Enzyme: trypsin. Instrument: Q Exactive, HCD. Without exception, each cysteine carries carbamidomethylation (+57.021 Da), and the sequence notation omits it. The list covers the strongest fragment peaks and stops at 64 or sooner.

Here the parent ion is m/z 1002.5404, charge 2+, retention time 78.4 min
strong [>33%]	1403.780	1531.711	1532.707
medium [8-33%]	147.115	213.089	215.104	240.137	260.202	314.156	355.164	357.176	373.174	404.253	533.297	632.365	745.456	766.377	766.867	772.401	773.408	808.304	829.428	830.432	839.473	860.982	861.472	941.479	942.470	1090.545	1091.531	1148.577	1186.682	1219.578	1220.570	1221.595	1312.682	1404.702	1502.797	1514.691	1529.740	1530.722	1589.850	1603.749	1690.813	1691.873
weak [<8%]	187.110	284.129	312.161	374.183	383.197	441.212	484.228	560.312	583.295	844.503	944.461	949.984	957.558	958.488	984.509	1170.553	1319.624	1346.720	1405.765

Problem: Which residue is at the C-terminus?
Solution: K, that is, lysine.

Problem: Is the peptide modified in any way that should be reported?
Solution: No, none to report.

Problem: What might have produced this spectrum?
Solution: ANQTSVGCTQLVLVEGLSK
Chance of being right: 0.99
Next best: none

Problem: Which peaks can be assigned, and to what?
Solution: 147.115 [y1] | 404.253 [y4] | 533.297 [y5] | 632.365 [y6] | 745.456 [y7] | 844.503 [y8] | 1186.682 [y11] | 1346.720 [y12] | 1403.780 [y13] | 1502.797 [y14] | 1589.850 [y15] | 958.488 [y18-NH3²⁺] | 583.295 [b6-H2O]

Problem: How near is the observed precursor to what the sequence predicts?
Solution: The m/z calculates to 1002.5251, so the error is +15.2 ppm.

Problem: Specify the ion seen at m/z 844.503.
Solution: m/z 844.503 = y8; the last 8 residues (VLVEGLSK), charge 1+.

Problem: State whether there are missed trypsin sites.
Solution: Zero missed sites.

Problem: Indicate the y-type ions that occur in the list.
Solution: y1, y4, y5, y6, y7, y8, y11, y12, y13, y14 and y15.